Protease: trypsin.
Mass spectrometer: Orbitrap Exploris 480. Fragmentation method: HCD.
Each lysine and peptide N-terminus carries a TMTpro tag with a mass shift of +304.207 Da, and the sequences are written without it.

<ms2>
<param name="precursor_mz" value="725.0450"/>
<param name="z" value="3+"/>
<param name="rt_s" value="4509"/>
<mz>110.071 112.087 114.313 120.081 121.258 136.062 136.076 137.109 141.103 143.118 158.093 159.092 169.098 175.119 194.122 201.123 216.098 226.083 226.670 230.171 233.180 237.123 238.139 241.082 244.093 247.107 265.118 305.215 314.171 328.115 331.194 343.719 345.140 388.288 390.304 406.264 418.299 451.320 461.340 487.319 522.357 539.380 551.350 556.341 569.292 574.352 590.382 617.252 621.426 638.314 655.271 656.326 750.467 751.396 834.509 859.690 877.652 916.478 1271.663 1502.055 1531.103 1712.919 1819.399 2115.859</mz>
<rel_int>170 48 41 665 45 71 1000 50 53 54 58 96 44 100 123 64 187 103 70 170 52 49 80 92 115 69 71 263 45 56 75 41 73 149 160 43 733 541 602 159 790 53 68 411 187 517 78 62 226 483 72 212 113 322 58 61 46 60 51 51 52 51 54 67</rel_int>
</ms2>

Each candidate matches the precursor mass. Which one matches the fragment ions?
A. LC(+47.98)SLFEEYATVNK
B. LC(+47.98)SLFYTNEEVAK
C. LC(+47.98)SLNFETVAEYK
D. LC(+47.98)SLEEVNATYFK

LC(+47.98)SLFYTNEEVAK, listed as B. The b and y ion matches total 5 for A, 8 for B, 4 for C and 4 for D.

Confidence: 90%
Assigned peaks: 120.08: imm F, 136.08: imm Y, 201.12: int. SL, 216.10: int. TN, 226.08: int. NE-H2O, 237.12: int. YT-CO, 244.09: int. NE, 247.11: int. YT-H2O, 265.12: int. YT, 305.22: cleaved tag, 345.14: int. TNE, 390.30: a1, 418.30: b1, 451.32: y1, 522.36: y2, 569.29: b2, 621.43: y3, 638.31: b3-H2O, 656.33: b3, 750.47: y4, 751.40: b4-H2O, 916.48: b5